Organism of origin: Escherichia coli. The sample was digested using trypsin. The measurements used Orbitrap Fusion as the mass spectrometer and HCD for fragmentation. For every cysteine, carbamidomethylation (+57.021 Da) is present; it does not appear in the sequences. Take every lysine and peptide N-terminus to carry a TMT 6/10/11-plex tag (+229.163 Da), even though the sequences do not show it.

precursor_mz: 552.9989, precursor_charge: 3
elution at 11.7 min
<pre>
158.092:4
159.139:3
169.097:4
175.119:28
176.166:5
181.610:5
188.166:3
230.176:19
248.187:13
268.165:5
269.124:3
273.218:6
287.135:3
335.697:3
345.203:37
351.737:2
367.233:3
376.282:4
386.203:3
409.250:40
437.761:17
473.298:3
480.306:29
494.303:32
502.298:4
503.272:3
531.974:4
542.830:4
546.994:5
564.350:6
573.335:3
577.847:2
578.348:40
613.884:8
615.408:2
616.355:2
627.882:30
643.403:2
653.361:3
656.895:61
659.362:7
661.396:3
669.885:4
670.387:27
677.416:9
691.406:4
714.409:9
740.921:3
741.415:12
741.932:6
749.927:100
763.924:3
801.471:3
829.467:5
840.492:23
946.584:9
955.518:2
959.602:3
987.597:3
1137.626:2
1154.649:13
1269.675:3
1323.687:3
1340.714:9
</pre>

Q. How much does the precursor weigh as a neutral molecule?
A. Taking the proton mass 1.00728 off the m/z and then multiplying by 3 gives 1655.975 Da.

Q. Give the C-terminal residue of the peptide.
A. Arginine, i.e. R.

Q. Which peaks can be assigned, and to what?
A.
y1-NH3: 158.092
internal PA: 169.097
y1: 175.119
internal GIP: 268.165
y2-NH3: 287.135
y6++: 335.697
b1: 345.203
b2++: 351.737
y3-NH3: 386.203
b3++: 409.250
b4++: 437.761
internal KD: 473.298
b5++: 494.303
y4: 502.298
b6++: 542.830
precursor-H2O+++: 546.994
y5: 573.335
b7++: 578.348
b8++: 627.882
internal KDGI: 643.403
y6-NH3: 653.361
y10++: 656.895
y6: 670.387
b9++: 677.416
b10++: 741.932
y8: 840.492
y9: 955.518
a5: 959.602
b5: 987.597

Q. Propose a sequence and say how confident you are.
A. N[+0.9840]KDGIPAVVER
How sure: almost certain
Other contenders: none